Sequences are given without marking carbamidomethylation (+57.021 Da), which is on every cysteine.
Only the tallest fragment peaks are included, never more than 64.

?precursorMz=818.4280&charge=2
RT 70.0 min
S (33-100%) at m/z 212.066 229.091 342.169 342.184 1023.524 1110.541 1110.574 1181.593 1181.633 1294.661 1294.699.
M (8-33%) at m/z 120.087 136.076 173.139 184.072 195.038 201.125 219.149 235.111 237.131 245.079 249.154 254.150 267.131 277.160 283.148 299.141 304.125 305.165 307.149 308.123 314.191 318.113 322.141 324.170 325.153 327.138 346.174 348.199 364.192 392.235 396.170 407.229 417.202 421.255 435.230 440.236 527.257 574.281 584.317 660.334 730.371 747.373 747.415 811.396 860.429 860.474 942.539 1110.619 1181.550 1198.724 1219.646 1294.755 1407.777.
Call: NNLLASYIYYVFR
Confidence in the match: 0.99
Mods: none
Monoisotopic mass: 1634.8457 Da
Cleavages seen: 9 of 12
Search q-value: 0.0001
Source protein: Dedicator of cytokinesis protein 7 (Dock7, Q8R1A4)
Location: 842-854
Observed mass: 1634.841 Da
Assignments: 1181.593 -> y9+ | 229.091 -> b2+ | 342.184 -> b3+ | 1294.699 -> y10+ | 212.066 -> b2-NH3+ | 1023.524 -> y7+ | 1110.574 -> y8+ | 325.153 -> b3-NH3+ | 860.474 -> y6+ | 1407.777 -> y11+ | 747.373 -> y5+ | 421.255 -> y3+ | 136.076 -> Y immonium | 322.141 -> ASY internal | 584.317 -> y4+ | 305.165 -> y2-NH3+ | 324.170 -> b3-H2O+

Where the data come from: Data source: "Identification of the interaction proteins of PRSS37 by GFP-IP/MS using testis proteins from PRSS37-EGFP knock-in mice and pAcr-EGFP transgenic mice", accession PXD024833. This sample is of Mus musculus origin. Sample details: material: testis; genotype: PRSS37-EGFP knock-in heterozygous; extract: anti-GFP immunoprecipitation. Proteolysis was carried out with trypsin. Spectrometer: TripleTOF 5600.